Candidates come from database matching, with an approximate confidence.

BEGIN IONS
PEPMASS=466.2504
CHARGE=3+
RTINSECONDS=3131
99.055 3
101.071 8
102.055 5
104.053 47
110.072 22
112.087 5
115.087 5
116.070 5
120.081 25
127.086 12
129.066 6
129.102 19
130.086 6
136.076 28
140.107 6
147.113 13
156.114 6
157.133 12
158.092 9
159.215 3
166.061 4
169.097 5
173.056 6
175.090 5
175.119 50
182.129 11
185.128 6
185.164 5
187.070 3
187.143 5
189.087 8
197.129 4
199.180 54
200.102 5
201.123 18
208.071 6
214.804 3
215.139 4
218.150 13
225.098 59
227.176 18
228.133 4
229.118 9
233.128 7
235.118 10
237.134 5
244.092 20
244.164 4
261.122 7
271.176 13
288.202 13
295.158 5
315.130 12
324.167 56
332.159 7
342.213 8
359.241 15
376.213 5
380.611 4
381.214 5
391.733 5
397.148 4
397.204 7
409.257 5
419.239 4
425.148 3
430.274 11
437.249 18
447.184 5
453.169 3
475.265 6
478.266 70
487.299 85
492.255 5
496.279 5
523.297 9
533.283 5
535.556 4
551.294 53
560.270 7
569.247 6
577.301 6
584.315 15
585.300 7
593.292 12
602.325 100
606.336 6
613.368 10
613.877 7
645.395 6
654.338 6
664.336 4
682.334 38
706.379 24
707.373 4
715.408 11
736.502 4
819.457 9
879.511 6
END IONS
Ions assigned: 101.071 [internal GA-CO]; 104.053 [imm(M)]; 110.072 [imm(H)]; 112.087 [imm(R-NH3)]; 129.066 [internal GA]; 157.133 [internal AL-CO]; 158.092 [y1-NH3]; 173.056 [internal DG]; 175.119 [y1]; 185.128 [internal AL]; 200.102 [internal GAA]; 201.123 [internal LD-CO]; 225.098 [b2]; 228.133 [internal IN]; 229.118 [internal LD]; 237.134 [internal HV]; 244.092 [internal DGA]; 271.176 [y2-NH3]; 288.202 [y2]; 315.130 [internal DGAA]; 324.167 [b3]; 342.213 [y3-NH3]; 359.241 [y3]; 409.257 [a4]; 419.239 [b4-H2O]; 430.274 [y4]; 437.249 [b4]; 487.299 [y5]; 523.297 [a5]; 533.283 [b5-H2O]; 551.294 [b5]; 584.315 [y6-H2O]; 585.300 [y6-NH3]; 602.325 [y6]; 654.338 [a6]; 682.334 [b6]; 715.408 [y7]
First choice: SHVINMLDGAALR
Assignment confidence: 0.99
PTMs: none
Error: +0.1 ppm
Order taken from the database: S1-H2

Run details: Cleavage enzyme: trypsin. Tandem mass spectra were obtained on Q Exactive by means of HCD fragmentation.